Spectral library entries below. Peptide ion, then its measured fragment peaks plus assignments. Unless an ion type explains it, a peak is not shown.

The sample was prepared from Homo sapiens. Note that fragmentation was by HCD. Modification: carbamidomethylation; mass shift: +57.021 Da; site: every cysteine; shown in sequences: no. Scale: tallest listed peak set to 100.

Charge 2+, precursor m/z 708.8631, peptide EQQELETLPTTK
129.103 | 3 [y1-H2O+]
199.108 | 3 [int. PT]
230.149 | 4 [y2-H2O+]
240.097 | 52 [b2-H2O+]
241.082 | 16 [b2-NH3+]
248.160 | 18 [y2+]
257.122 | 3 [int. QQ]
258.108 | 32 [b2+]
349.208 | 8 [y3+]
353.184 | 4 [int. QEL-H2O]
368.155 | 34 [b3-H2O+]
369.141 | 4 [b3-NH3+]
371.191 | 4 [int. QEL]
428.248 | 20 [y4-H2O+]
446.259 | 100 [y4+]
497.201 | 30 [b4-H2O+]
559.346 | 8 [y5+]
571.310 | 6 [y10-H2O++]
660.387 | 27 [y6+]
789.434 | 25 [y7+]
902.515 | 21 [y8+]
1031.559 | 13 [y9+]
ID confidence: 99%